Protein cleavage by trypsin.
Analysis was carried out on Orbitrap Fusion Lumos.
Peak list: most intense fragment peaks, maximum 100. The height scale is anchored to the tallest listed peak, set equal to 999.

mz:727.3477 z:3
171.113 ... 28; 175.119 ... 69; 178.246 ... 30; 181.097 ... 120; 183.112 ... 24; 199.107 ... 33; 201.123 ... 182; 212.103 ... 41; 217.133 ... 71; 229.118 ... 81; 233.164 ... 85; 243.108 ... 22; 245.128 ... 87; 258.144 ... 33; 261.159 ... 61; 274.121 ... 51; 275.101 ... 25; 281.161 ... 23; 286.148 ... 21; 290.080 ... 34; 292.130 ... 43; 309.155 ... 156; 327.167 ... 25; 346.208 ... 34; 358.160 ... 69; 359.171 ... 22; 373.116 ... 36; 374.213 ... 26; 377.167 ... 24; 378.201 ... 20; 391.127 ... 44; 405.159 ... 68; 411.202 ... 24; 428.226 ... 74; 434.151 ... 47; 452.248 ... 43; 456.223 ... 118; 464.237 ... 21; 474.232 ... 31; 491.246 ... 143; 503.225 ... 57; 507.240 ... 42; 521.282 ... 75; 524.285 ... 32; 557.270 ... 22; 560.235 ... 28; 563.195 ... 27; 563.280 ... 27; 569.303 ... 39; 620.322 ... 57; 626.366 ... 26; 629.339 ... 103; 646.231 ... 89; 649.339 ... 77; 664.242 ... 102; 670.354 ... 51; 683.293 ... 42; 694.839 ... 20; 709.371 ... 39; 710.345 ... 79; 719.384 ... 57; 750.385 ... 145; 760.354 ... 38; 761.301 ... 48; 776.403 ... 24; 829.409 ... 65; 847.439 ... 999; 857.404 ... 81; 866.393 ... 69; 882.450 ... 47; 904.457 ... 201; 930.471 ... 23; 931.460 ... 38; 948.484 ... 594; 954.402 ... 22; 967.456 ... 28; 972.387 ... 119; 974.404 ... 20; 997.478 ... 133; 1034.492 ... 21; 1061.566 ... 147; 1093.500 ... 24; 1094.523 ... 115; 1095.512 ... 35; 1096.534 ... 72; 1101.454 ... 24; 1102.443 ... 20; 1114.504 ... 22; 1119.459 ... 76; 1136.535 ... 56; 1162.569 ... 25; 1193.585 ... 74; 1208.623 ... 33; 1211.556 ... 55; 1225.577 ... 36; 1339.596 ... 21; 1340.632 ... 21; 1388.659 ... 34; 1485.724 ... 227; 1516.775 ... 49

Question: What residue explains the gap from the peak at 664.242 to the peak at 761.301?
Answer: The interval measures 97.059 and matches proline (P), residue mass 97.053.

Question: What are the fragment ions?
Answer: y1+ +R = 175.12, y3+ +AQ = 374.21, y4+ +F = 521.28, y5+ +Q = 649.34, y6+ +T = 750.39, y7+ +P = 847.44, y8+ +T = 948.48, y9+ +I = 1061.57, y10+ +F = 1208.62, y13+ +PPN = 1516.78, b2+ +C[Carbamidomethyl]L = 274.12, b3+ +C[Carbamidomethyl] = 434.15, b4+ +E = 563.20, b5+ +T = 664.24, b6+ +P = 761.30, b8+ +PN = 972.39, b9+ +F = 1119.46, y2-NH3+ = 286.15, y8-H2O+ = 930.47, y8-NH3+ = 931.46, b5-H2O+ = 646.23, b9-H2O+ = 1101.45, b9-NH3+ = 1102.44, int. TP-CO = 171.11, int. TP-H2O = 181.10, int. TP = 199.11, int. PN = 212.10, int. FI-CO = 233.16, int. FI = 261.16, int. C[Carbamidomethyl]E = 290.08, int. PPN = 309.16, int. PTQ = 327.17, int. PNF = 359.17, int. C[Carbamidomethyl]ET-H2O = 373.12, int. C[Carbamidomethyl]ET = 391.13, int. PPNF = 456.22, int. PTQF = 474.23, int. PPNFI = 569.30, int. PPNFIT = 670.35

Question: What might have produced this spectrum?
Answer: C[Carbamidomethyl]LC[Carbamidomethyl]ETPPNFITPTQFAQR (prob. 99%)

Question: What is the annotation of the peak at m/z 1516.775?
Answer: The identity of the m/z 1516.775 peak is y13+: the last 13 residues (PPNFITPTQFAQR), charge 1+.

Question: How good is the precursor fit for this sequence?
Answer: Theory gives m/z 727.3470; the error is then +1.0 ppm.

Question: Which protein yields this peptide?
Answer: Cytosol aminopeptidase (g.17945, A0A1B6F8W9, Cuerna arida), residues 252 to 269 (shared; other genes: 1).